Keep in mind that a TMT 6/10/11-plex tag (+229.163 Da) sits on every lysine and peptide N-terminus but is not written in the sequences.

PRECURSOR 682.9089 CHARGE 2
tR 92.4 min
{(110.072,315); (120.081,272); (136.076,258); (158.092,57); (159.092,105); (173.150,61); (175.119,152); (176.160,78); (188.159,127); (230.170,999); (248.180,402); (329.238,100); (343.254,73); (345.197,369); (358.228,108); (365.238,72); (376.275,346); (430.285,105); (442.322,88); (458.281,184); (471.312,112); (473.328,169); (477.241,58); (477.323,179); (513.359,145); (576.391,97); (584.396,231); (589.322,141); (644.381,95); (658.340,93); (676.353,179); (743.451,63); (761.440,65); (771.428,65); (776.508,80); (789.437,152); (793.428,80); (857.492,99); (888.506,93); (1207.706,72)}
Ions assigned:
* 230.170 = tag ion
* 345.197 = b1
* 376.275 = y1
* 430.285 = a2
* 458.281 = b2
* 477.323 = y2
* 576.391 = y3
* 589.322 = b3
* 658.340 = b4-H2O
* 676.353 = b4
* 761.440 = a5
* 771.428 = b5-H2O
* 776.508 = y5
* 789.437 = b5
* 888.506 = b6
Leading candidate: DLMSLVTK (prob. 0.99)
Mods: only the fixed ones; Matched intensity: 48%; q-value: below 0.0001; Species: Equus caballus; Precursor neutral mass: 1363.803 Da

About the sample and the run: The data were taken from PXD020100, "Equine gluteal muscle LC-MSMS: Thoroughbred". Species of origin: Equus caballus. Sample details: strain: Thoroughbred; material: gluteus medius muscle; mixed groups: 5 RER-susceptible and 5 control horses in one TMT11 multiplex. Protease: trypsin. Measured on Q Exactive HF.